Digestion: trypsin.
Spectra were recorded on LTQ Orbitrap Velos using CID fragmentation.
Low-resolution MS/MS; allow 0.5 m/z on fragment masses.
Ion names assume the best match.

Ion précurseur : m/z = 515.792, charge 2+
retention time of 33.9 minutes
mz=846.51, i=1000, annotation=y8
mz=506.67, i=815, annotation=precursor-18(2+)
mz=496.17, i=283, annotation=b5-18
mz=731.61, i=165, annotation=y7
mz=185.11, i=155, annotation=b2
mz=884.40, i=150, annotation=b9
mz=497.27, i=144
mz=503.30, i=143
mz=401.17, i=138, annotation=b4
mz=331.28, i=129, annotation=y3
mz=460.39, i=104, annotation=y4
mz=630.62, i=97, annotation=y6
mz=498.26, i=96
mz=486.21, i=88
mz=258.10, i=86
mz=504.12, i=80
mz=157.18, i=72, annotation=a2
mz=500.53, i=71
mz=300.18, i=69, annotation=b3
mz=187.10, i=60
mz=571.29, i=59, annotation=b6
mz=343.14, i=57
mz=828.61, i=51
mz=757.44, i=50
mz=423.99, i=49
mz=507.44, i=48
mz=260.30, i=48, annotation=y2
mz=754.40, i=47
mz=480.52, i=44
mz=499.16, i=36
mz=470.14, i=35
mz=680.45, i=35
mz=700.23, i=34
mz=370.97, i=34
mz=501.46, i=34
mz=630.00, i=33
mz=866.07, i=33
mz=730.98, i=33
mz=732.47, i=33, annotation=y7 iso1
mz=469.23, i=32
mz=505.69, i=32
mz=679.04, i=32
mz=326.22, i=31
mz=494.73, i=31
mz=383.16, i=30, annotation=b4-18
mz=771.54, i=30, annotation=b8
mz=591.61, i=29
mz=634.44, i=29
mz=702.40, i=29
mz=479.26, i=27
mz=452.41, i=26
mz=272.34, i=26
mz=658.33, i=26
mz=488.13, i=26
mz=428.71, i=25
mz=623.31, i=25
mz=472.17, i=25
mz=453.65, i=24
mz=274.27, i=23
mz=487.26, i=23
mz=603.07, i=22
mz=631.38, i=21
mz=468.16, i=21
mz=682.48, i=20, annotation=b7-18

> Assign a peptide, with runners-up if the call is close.
AIDTIGEALK, 0.99

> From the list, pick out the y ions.
y2, y3, y4, y6, y7 and y8.

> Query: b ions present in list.
b2, b3, b4, b6, b8 and b9.